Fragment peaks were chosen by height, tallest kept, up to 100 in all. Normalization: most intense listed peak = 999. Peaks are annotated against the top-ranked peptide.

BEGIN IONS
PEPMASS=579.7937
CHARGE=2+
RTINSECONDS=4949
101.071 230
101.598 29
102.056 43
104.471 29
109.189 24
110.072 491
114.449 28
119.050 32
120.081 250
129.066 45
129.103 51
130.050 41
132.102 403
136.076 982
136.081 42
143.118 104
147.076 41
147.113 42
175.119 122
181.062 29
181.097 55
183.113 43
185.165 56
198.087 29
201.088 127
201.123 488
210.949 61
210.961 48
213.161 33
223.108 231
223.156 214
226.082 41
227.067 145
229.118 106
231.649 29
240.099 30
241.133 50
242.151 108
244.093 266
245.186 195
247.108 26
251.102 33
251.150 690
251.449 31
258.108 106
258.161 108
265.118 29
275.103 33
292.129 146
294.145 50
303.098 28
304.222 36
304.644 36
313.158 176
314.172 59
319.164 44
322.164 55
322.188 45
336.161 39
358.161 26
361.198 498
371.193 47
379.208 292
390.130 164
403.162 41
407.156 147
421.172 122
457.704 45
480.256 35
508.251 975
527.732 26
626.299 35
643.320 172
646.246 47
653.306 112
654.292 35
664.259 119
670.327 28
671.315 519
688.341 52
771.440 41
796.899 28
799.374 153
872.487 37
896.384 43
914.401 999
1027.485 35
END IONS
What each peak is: y1 132.10 | y2 245.19 | b2 251.15 | b3 379.21 | b4 508.25 | b5 671.32 | b5^2 336.16 | b6 799.37 | b7 914.40 | b7^2 457.70 | b8 1027.49 | b3-H2O 361.20 | b5-H2O 653.31 | b5-NH3 654.29 | b7-H2O 896.38 | a2 223.16 | a4 480.26 | a5 643.32 | int(DL-CO) 201.12 | int(DL) 229.12 | int(QE-H2O) 240.10 | int(LQ) 242.15 | int(QD) 244.09 | int(QE) 258.11 | int(YQ) 292.13 | int(LQE) 371.19 | int(QEY-H2O) 403.16 | int(YQD) 407.16 | int(QEY) 421.17 | imm. Q 101.07 | imm. E 102.06 | imm. H 110.07 | imm. Y 136.08
Best candidate: HLQEYQDLL
Assignment confidence: 0.99
Mods: none
Elemental formula: C52H79N13O17
Monoisotopic mass: 1157.5717 Da
Share of listed intensity explained: 73%
Bonds covered: 7 of 8
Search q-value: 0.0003
From protein: Glial fibrillary acidic protein (GFAP, P14136)
Residues: 345-353
Neutral mass: 1157.573 Da
Peptide ends: one end was not made by the enzyme

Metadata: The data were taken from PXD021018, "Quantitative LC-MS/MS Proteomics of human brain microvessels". The sample comes from Homo sapiens. The sample: material: brain microvessels; extract: tryptic peptides (FASP). The proteins were cleaved with trypsin. Instrument: Q Exactive HF; fragmentation: HCD.